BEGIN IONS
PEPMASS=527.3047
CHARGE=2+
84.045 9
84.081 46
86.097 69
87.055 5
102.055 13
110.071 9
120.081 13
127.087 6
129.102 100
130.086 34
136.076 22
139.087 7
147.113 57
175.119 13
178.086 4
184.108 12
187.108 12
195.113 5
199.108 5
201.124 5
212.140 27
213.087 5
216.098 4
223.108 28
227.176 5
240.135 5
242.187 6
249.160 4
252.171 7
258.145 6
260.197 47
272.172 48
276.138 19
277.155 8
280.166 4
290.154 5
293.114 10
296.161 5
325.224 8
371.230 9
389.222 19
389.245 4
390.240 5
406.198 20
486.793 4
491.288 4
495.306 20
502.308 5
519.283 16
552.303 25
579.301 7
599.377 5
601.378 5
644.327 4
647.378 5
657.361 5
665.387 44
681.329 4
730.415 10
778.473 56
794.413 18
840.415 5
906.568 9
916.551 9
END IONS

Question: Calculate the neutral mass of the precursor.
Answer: 1052.595 Da, obtained as 2 × (m/z − 1.00728).

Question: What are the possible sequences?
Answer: {"M[Oxidation]KILYEIK": "99%"}

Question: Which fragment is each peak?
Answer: immonium E-H2O 84.045, immonium K-NH3 84.081, immonium L/I 86.097, immonium E 102.055, y1-H2O 129.102, y1-NH3 130.086, immonium Y 136.076, y1 147.113, b2-CH4SO 212.140, IL internal 227.176, y2-H2O 242.187, LY-CO internal 249.160, y2 260.197, b2 276.138, LY internal 277.155, YE internal 293.114, b3-CH4SO 325.224, y3-H2O 371.230, b3 389.222, ILY internal 390.240, LYE internal 406.198, precursor-CH4SO++ 495.306, b4 502.308, ILYE internal 519.283, y4 552.303, b5-CH4SO 601.378, b6-CH4SO 730.415, y6 778.473, b6 794.413, y7 906.568

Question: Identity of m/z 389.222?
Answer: m/z 389.222 is b3: the first 3 residues (MKI), charge 1+.